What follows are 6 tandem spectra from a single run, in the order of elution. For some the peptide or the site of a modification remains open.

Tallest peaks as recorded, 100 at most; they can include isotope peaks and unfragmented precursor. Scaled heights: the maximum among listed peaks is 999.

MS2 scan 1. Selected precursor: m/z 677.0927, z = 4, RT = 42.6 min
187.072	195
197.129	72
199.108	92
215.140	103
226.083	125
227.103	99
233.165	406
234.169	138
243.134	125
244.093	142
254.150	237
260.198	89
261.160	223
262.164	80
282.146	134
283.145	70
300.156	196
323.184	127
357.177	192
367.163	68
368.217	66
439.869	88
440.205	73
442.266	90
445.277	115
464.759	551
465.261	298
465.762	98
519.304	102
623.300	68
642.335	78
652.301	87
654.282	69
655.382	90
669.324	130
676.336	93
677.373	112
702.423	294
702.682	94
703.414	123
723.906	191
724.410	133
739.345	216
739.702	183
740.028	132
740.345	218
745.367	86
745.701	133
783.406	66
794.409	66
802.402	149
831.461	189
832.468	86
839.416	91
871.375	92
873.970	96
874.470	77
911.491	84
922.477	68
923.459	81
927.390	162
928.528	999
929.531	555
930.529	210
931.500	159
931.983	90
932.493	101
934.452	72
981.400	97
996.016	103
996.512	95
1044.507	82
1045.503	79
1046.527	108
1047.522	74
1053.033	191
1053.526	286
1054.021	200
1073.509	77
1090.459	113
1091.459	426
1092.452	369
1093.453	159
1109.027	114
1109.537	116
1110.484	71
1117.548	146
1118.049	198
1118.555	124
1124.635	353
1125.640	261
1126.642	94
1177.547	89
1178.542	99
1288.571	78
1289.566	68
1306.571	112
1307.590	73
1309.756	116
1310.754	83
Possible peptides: unidentified
Several fragments fit a peptide of similar m/z: GIEGIENEDNWHGKPVPEGTVNAIK (4+, m/z 676.59): 260.198 (y2); 300.156 (b3); 357.177 (b4); 445.277 (y4); 831.461 (y8); 1124.635 (y11); 1309.756 (y13)

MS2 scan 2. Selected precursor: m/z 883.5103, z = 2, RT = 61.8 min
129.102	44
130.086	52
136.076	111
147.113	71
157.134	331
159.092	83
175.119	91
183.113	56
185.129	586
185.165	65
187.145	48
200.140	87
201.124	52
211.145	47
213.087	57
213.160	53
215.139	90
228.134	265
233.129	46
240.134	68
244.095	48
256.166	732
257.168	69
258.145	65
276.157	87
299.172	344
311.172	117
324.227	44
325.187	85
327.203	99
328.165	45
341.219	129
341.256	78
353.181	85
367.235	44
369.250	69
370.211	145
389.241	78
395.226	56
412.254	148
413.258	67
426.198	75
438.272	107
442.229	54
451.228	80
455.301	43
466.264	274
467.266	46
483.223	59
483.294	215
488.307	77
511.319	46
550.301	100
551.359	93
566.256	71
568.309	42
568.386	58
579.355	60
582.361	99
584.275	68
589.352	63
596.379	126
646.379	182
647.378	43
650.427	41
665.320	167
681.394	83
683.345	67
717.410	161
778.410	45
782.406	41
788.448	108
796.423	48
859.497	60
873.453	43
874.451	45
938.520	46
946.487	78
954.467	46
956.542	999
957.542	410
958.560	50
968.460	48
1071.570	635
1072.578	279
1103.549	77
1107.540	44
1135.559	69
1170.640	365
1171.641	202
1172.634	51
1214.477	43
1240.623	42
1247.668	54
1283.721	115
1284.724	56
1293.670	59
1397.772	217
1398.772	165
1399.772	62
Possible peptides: unassigned

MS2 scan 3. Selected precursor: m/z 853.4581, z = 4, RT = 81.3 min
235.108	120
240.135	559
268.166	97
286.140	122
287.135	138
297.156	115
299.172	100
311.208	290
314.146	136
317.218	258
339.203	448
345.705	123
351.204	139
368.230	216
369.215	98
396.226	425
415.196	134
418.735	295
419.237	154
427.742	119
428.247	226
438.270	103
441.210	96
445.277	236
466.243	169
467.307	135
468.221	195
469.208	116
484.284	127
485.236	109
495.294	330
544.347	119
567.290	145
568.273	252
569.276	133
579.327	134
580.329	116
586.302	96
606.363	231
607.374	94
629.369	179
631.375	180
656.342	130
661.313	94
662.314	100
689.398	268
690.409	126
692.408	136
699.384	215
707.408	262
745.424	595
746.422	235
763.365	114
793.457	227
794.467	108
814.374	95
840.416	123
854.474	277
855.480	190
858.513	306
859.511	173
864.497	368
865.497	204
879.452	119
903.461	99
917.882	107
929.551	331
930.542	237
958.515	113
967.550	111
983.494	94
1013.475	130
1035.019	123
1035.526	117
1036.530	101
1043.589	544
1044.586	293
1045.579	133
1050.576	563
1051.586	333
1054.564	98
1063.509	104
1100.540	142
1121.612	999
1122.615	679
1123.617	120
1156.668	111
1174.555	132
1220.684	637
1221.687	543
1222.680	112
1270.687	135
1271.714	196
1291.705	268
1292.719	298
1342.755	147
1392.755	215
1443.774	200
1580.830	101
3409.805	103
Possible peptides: no peptide assigned

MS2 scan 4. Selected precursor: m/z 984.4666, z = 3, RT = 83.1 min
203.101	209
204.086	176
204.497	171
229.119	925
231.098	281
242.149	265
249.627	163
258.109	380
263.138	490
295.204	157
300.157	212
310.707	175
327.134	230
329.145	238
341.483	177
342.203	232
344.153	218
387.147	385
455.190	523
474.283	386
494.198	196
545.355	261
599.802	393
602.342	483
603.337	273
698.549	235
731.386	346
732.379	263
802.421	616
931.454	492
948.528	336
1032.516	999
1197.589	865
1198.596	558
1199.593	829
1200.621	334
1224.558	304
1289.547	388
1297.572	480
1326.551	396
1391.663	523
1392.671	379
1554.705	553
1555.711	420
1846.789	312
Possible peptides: not identified

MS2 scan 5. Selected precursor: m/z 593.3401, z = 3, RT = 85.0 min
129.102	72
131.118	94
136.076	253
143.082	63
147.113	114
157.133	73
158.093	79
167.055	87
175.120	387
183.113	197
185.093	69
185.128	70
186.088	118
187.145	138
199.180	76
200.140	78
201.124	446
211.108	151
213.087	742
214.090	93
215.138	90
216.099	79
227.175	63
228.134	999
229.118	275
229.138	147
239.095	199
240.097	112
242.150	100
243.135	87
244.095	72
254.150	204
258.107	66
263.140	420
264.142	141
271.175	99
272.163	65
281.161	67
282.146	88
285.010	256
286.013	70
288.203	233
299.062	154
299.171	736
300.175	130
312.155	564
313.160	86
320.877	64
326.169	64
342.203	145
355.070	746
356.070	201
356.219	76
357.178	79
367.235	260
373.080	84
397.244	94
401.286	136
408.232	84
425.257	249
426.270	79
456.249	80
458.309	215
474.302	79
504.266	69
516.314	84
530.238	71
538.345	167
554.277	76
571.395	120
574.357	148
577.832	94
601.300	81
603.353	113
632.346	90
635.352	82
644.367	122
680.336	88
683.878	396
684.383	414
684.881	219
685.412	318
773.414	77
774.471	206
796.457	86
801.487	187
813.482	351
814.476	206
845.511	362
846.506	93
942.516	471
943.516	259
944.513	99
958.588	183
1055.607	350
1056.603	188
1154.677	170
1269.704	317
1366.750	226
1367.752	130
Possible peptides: unidentified
Several fragments fit a peptide of similar m/z: DLLASILQSVK (2+, m/z 593.86): 147.113 (y1); 229.118 (b2); 342.203 (b3); 574.357 (y5); 774.471 (y7); 845.511 (y8); 958.588 (y9)

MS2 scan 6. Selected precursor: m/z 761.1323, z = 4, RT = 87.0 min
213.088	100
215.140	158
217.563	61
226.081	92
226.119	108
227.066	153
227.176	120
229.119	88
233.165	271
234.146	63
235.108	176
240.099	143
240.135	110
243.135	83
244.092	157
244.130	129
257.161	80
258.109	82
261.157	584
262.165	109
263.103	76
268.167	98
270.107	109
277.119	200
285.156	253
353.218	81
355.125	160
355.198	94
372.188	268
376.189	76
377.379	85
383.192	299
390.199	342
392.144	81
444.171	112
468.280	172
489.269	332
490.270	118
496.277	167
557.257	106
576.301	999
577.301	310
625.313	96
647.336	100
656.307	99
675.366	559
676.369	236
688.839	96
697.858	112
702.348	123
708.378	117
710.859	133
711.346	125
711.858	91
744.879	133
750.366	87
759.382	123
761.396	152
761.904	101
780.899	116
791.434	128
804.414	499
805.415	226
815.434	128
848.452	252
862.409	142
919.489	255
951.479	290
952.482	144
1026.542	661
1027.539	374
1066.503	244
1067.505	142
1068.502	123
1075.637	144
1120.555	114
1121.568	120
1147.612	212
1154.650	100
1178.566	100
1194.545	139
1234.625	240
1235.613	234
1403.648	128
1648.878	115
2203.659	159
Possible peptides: unknown
Several fragments fit a peptide of similar m/z: GNILNQHTLENWLLAEQDFEVSVENK (4+, m/z 760.88): 261.157 (y2); 285.156 (b3); 390.199 (y3); 489.269 (y4); 576.301 (y5); 675.366 (y6); 804.414 (y7); 951.479 (y8); 1066.503 (y9); 1234.625 (b11)

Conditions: Proteins were digested with trypsin. Spectra were acquired by HCD fragmentation.